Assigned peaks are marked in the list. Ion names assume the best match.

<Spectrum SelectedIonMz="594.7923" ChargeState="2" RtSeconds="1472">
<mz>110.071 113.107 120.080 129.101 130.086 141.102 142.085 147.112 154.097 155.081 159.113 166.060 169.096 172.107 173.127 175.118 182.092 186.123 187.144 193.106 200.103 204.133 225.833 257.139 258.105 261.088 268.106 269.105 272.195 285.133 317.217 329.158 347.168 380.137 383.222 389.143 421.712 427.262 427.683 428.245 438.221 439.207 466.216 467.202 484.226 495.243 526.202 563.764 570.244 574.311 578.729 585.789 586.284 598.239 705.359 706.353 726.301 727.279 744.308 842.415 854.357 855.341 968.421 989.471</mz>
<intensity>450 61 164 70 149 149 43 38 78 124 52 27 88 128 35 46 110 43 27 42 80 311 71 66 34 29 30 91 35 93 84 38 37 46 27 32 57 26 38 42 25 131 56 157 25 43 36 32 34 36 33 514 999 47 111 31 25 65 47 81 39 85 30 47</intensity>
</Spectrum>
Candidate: unidentified

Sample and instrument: This one is from Homo sapiens. Digestion enzyme: trypsin. Recorded with HCD fragmentation (instrument: Q Exactive).